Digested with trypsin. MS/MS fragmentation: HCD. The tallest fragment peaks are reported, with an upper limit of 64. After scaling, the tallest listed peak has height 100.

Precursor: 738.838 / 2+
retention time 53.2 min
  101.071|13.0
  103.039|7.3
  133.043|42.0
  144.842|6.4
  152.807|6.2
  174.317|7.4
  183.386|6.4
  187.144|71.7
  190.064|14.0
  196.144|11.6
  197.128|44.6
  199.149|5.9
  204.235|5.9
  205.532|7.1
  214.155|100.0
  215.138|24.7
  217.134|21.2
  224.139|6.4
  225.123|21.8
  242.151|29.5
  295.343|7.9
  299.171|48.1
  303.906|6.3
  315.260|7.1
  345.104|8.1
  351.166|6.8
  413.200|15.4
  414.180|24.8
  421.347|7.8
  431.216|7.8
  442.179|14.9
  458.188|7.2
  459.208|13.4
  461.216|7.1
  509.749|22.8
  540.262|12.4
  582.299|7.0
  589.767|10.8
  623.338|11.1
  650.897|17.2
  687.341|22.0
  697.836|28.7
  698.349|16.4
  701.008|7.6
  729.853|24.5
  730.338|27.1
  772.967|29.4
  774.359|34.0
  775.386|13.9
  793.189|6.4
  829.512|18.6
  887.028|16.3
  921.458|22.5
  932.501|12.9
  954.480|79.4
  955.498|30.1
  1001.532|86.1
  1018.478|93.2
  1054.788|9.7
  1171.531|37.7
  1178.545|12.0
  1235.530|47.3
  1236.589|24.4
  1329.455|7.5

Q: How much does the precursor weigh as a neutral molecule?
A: 1475.661 Da = 2 × (m/z − 1.00728).

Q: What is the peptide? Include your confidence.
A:
* QLGC[Carbamidomethyl]PFSFAM[Oxidation]FR | 0.99

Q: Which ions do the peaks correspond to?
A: y4 at 540.262, y5 at 687.341, y6 at 774.359, y7^2 at 461.216, y8 at 1018.478, y8^2 at 509.749, y9^2 at 589.767, y10 at 1235.530, b2 at 242.151, b3 at 299.171, b4 at 459.208, b2-18 at 224.139, b2-17 at 225.123, b4-17 at 442.179, a1 at 101.071, a2 at 214.155, p-17^2 at 730.338, immonium C(cam) at 133.043

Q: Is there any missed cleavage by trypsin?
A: No.

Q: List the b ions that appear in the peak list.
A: b2, b3 and b4.

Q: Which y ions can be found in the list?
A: y4, y5, y6, y7, y8, y9 and y10.